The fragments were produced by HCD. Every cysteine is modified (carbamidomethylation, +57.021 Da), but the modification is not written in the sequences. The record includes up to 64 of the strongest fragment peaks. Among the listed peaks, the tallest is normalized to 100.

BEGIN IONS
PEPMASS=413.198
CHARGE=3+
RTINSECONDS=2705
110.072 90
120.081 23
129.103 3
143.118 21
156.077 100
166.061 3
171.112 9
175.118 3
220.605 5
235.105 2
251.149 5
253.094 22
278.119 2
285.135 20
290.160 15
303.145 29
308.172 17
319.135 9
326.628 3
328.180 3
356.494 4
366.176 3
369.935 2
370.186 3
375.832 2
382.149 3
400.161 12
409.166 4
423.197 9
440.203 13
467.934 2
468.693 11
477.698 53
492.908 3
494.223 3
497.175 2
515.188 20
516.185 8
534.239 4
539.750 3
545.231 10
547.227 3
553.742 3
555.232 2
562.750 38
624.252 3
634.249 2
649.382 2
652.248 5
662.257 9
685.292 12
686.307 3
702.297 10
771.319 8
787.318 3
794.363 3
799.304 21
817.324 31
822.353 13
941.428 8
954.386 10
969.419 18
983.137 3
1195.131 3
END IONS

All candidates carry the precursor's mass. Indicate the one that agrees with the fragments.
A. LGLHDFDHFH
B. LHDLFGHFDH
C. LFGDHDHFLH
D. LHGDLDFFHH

Option A. How many b and y ions does each candidate match? 14 for A, 7 for B, 5 for C and 9 for D.

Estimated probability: 0.99
Assigned peaks:
156.077  y1+
303.145  y2+
440.203  y3+
220.605  y3++
555.232  y4+
278.119  y4++
702.297  y5+
817.324  y6+
409.166  y6++
954.386  y7+
477.698  y7++
534.239  y8++
356.494  y8+++
562.750  y9++
171.112  b2+
285.135  y2-H2O+
799.304  y6-H2O+
400.161  y6-H2O++
468.693  y7-H2O++
553.742  y9-H2O++
143.118  a2+
251.149  LH internal
253.094  HD internal
308.172  GLH internal
366.176  LHD internal
423.197  GLHD internal
515.188  HDFD internal
547.227  FDHF internal
110.072  immonium H
120.081  immonium F